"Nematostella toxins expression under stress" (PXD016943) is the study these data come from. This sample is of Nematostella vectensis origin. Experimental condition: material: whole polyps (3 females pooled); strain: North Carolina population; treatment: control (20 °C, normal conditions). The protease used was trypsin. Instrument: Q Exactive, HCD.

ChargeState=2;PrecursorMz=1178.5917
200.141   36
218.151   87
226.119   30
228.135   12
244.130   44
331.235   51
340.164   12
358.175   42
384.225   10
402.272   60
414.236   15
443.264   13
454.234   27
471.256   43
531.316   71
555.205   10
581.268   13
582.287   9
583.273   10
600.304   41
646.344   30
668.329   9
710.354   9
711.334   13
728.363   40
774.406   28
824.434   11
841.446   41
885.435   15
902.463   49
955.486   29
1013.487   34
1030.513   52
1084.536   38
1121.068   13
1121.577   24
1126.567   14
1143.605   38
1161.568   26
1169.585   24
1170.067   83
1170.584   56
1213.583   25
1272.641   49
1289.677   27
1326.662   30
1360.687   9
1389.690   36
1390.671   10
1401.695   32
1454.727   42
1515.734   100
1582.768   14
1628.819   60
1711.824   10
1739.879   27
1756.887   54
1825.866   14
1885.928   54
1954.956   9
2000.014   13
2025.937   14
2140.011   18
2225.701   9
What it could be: {"DKNIEQLNEELQQQDEAIAK": "99%"}
PTMs: none | Chemical formula: C98H162N28O39 | Monoisotopic mass: 2355.1554 Da | Mass error: +5.7 ppm | Cleavages seen: 18 of 19 | Species: Nematostella vectensis | Measured neutral mass: 2355.169 Da
Peak assignments: 200.141: y2-H2O, 218.151: y2, 226.119: b2-H2O, 228.135: internal-NI, 244.130: b2, 331.235: y3, 340.164: b3-H2O, 358.175: b3, 402.272: y4, 443.264: a4, 454.234: b4-NH3, 471.256: b4, 531.316: y5, 582.287: b5-H2O, 583.273: b5-NH3, 600.304: b5, 646.344: y6, 710.354: b6-H2O, 711.334: b6-NH3, 728.363: b6, 774.406: y7, 841.446: b7, 885.435: y8-NH3, 902.463: y8, 955.486: b8, 1013.487: b17 2+, 1030.513: y9, 1084.536: b9, 1121.068: y19 2+, 1121.577: y19 2+ isotope, 1126.567: y10-NH3, 1143.605: y10, 1169.585: precursor-H2O 2+, 1170.067: precursor-NH3 2+, 1213.583: b10, 1272.641: y11, 1326.662: b11, 1401.695: y12, 1454.727: b12, 1515.734: y13, 1582.768: b13, 1628.819: y14, 1739.879: y15-NH3, 1756.887: y15, 1825.866: b15, 1885.928: y16, 2025.937: b17